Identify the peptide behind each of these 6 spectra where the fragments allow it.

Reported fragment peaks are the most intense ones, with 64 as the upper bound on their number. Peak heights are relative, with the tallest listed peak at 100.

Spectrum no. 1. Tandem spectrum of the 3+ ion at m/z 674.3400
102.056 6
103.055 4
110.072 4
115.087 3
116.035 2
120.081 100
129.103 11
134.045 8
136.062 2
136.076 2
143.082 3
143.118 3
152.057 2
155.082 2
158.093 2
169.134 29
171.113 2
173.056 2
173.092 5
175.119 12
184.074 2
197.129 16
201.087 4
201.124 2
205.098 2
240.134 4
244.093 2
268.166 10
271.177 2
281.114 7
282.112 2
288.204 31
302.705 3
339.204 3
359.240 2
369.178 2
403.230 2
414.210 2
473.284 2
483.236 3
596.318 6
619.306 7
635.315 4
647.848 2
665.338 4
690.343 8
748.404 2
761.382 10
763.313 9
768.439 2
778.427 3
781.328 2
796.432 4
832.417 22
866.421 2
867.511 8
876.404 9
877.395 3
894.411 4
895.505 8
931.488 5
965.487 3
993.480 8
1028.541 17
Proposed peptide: AARDS[Phospho]LSLVPVAAASEDLR (98%)
Share of listed intensity explained: 45%
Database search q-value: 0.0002
Identified fragments: 288.204 [y(2)], 832.417 [y(8)], 1028.541 [y(10)], 175.119 [y(1)], 268.166 [int. PVA], 761.382 [y(7)], 876.404 [b(8)-H2O], 763.313 [b(7)-H2O], 895.505 [b(9)-H3PO4], 690.343 [y(6)], 993.480 [b(9)], 619.306 [y(5)], 102.056 [immonium E], 596.318 [b(6)-H3PO4], 931.488 [y(9)], 894.411 [b(8)], 796.432 [b(8)-H3PO4], 965.487 [a(9)], 483.236 [b(5)-H3PO4], 339.204 [int. PVAA], 143.082 [b(2)], 115.087 [a(2)], 414.210 [b(4)], 158.093 [y(1)-NH3], 781.328 [b(7)], 403.230 [y(3)], 271.177 [y(2)-NH3], 866.421 [a(8)]

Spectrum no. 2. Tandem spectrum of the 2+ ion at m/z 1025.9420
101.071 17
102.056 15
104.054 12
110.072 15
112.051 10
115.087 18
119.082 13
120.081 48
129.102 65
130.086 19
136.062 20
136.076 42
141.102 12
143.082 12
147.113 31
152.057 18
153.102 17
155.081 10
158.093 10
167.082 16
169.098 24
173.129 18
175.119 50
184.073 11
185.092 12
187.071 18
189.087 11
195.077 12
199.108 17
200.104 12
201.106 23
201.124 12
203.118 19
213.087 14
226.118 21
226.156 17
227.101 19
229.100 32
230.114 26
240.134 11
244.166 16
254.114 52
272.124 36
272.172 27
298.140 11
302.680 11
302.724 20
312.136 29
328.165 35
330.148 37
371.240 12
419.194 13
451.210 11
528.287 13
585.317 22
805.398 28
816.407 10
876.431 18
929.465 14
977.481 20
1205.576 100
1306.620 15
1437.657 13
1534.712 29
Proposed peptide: TST[Phospho]FPMTPMTAGYGPGQAR (90%); alternatively TS[Phospho]TFPMTPMTAGYGPGQAR (5%)
Share of listed intensity explained: 42%
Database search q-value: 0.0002
Identified fragments for the leading candidate: 1205.576 [y(12)], 175.119 [y(1)], 120.081 [immonium F], 136.076 [immonium Y], 330.148 [int. PMT], 272.124 [b(3)-H3PO4], 312.136 [int. PMT-H2O], 1534.712 [y(15)], 805.398 [y(8)], 230.114 [int. TAG], 585.317 [y(6)], 977.481 [y(10)], 876.431 [y(9)], 101.071 [immonium Q], 1306.620 [y(13)], 528.287 [y(5)], 419.194 [b(4)-H3PO4], 1437.657 [y(14)], 104.054 [immonium M], 189.087 [b(2)], 158.093 [y(1)-NH3]

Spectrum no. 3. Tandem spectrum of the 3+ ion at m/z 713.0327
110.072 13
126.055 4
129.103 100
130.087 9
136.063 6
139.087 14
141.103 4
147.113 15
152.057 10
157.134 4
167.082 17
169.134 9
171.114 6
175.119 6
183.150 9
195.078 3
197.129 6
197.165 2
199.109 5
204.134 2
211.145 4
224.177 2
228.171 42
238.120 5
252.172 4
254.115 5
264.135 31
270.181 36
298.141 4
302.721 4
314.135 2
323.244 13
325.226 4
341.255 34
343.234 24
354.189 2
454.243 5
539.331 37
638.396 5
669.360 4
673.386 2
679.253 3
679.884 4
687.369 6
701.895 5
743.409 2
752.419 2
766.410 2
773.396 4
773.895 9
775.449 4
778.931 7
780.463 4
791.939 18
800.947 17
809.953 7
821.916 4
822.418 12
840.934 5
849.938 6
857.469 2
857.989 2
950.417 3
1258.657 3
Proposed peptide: VKIPT[Phospho]GPAATSRPVS[Phospho]TAPVK (25%); alternatively VKIPT[Phospho]GPAATSRPVST[Phospho]APVK (15%); alternatively VKIPTGPAATS[Phospho]RPVS[Phospho]TAPVK (15%); alternatively VKIPTGPAATS[Phospho]RPVST[Phospho]APVK (10%)
Identified fragments for the leading candidate: 129.103 [y(1)-H2O], 228.171 [b(2)], 341.255 [b(3)], 343.234 [y(3)], 147.113 [y(1)], 323.244 [b(3)-H2O], 130.087 [y(1)-NH3], 849.938 [y(17)-H3PO4(2+)], 773.396 [b(7)], 780.463 [y(8)-H3PO4], 325.226 [y(3)-H2O], 211.145 [b(2)-NH3]

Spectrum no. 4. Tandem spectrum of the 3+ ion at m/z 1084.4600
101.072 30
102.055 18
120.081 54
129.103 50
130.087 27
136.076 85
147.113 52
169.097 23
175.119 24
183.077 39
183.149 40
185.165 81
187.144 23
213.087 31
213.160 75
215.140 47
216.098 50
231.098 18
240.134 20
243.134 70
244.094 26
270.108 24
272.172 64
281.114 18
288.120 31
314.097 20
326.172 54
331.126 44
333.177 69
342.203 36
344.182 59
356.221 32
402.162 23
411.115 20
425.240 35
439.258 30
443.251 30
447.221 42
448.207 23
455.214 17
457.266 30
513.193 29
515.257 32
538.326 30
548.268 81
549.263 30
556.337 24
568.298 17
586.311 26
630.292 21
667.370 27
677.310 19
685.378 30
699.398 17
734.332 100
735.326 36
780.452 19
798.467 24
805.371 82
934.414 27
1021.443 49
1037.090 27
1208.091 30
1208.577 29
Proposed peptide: VLETLELLSQDDGYQS[Phospho]DDESEAGETNGEK (65%); alternatively VLETLELLS[Phospho]QDDGYQSDDESEAGETNGEK (25%)
Identified fragments for the leading candidate: 734.332 [y(7)], 136.076 [immonium Y], 805.371 [y(8)], 185.165 [a(2)], 548.268 [y(5)], 213.160 [b(2)], 243.134 [int. LE], 333.177 [y(3)], 344.182 [int. LET], 326.172 [int. LET-H2O], 147.113 [y(1)], 216.098 [int. SQ], 129.103 [y(1)-H2O], 1021.443 [y(10)], 215.140 [int. TL], 331.126 [int. SQD], 447.221 [y(4)], 342.203 [b(3)], 425.240 [b(4)-H2O], 356.221 [int. LEL], 288.120 [int. SEA], 213.087 [int. ET-H2O], 685.378 [b(6)], 443.251 [b(4)], 457.266 [int. LETL], 101.072 [immonium Q], 538.326 [b(5)-H2O], 667.370 [b(6)-H2O], 130.087 [y(1)-NH3], 934.414 [y(9)], 244.094 [int. QD], 556.337 [b(5)], 270.108 [int. SEA-H2O], 798.467 [b(7)], 402.162 [int. GETN], 187.144 [int. TL-CO], 677.310 [y(6)], 780.452 [b(7)-H2O], 102.055 [immonium E], 231.098 [int. ET]

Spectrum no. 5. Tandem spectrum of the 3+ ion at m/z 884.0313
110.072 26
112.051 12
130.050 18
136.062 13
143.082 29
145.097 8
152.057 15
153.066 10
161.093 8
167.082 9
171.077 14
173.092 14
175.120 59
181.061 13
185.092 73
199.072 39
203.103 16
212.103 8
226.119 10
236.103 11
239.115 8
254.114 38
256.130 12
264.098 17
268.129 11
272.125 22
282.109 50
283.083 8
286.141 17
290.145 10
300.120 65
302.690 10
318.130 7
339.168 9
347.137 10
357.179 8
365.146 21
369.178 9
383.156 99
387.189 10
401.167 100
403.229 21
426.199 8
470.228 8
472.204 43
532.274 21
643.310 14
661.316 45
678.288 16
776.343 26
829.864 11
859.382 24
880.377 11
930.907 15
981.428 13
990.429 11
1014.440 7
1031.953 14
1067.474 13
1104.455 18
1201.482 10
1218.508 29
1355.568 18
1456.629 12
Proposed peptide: [Acetyl]-SSTTATTTTTTTHNNMT[Phospho]DEELDR (99%)
Share of listed intensity explained: 60%
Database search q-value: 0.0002
Identified fragments: 401.167 [b(4)-H2O], 185.092 [int. TT-H2O], 300.120 [b(3)-H2O], 175.120 [y(1)], 661.316 [y(5)], 472.204 [b(5)-H2O], 199.072 [b(2)-H2O], 1218.508 [y(10)-H3PO4], 776.343 [y(6)], 110.072 [immonium H], 859.382 [y(7)-H3PO4], 403.229 [y(3)], 532.274 [y(4)], 1355.568 [y(11)-H3PO4], 1104.455 [y(9)-H3PO4], 130.050 [b(1)], 678.288 [y(11)-H3PO4(2+)], 203.103 [int. TT], 930.907 [y(16)-H3PO4(2+)], 173.092 [int. TA], 1031.953 [y(18)-H3PO4(2+)], 643.310 [y(5)-H2O], 981.428 [y(17)-H3PO4(2+)], 1067.474 [y(19)-H3PO4(2+)], 880.377 [y(15)-H3PO4(2+)], 829.864 [y(14)-H3PO4(2+)], 990.429 [y(8)-H3PO4], 290.145 [y(2)], 145.097 [int. TA-CO], 239.115 [int. TH], 318.130 [b(3)]

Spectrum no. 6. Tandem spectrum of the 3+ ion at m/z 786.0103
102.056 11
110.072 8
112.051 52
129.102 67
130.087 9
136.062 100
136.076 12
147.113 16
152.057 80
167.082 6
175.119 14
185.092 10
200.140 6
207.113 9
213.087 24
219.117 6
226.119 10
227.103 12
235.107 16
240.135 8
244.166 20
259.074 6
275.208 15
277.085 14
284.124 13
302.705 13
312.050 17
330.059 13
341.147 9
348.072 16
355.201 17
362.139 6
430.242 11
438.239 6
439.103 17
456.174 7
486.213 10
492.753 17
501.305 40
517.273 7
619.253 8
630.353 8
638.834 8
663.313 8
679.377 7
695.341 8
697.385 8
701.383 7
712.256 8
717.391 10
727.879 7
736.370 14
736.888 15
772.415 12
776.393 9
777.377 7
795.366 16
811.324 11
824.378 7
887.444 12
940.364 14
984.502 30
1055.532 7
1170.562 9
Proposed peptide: KATS[Phospho]EDVEM[Oxidation]VDAPDAAEPEKK (55%); alternatively KAT[Phospho]SEDVEM[Oxidation]VDAPDAAEPEKK (40%)
Identified fragments for the leading candidate: 129.102 [y(1)-H2O], 501.305 [y(4)], 984.502 [y(9)], 355.201 [int. PEK], 492.753 [y(9)(2+)], 147.113 [y(1)], 275.208 [y(2)], 940.364 [b(8)], 284.124 [int. DAP], 887.444 [y(8)], 772.415 [y(7)], 102.056 [immonium E], 811.324 [b(7)], 1170.562 [y(11)], 130.087 [y(1)-NH3], 630.353 [y(5)], 712.256 [b(6)], 1055.532 [y(10)], 701.383 [y(6)], 200.140 [b(2)], 362.139 [int. M[Oxidation]VD]

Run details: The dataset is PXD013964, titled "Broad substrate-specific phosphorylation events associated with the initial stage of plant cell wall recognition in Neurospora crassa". The sample material stems from Neurospora crassa. Proteins were subjected to digestion with trypsin. What were the spectra measured on? Q Exactive.